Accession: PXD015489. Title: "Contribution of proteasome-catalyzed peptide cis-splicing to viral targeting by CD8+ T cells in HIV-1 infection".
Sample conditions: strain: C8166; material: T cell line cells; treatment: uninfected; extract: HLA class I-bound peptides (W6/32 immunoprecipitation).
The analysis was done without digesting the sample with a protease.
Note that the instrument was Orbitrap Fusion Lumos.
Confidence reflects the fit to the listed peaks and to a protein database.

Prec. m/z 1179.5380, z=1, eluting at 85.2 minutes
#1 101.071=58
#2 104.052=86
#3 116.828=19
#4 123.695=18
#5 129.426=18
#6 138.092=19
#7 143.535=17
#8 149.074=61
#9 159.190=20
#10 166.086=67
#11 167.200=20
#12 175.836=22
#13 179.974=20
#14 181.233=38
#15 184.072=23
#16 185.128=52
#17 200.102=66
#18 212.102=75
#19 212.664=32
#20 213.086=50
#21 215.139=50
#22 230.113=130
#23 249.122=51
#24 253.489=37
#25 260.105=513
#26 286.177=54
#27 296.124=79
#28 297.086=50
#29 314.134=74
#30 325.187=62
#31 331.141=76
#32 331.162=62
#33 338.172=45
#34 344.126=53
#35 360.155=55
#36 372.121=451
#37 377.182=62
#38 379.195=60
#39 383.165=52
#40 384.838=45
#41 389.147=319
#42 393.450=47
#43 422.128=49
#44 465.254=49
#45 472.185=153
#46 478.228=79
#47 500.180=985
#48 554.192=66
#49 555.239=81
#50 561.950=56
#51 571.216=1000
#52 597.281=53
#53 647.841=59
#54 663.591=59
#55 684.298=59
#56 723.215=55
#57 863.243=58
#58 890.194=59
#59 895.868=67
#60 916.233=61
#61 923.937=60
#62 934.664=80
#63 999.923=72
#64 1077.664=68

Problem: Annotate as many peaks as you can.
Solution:
101.071: imm(Q)
104.052: imm(M)
166.086: y1
185.128: AL internal
200.102: QA internal
212.102: TQ-18 internal
213.086: a2
215.139: LT internal
230.113: TQ internal
249.122: y2-18
260.105: MQ internal
286.177: ALT internal
331.141: MQA internal
331.162: TQT internal
344.126: a3
372.121: b3
377.182: y3-18
389.147: EMQ internal
472.185: a4
478.228: y4-18
500.180: b4
554.192: b5-17
571.216: b5
684.298: b6

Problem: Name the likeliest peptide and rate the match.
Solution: (pyro)-QEMQALTQTF
Confidence: very strong, 98%
Alternatives: -

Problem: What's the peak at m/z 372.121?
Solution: m/z 372.121 is labelled b3, which refers to the first 3 residues (QEM), charge 1+.

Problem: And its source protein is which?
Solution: Fasciculation and elongation protein zeta-1 (FEZ1, Q99689), residues 206 to 215.

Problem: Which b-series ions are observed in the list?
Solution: b3, b4, b5 and b6.

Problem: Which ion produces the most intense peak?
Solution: m/z 571.216 is b5: the first 5 residues (QEMQA), charge 1+.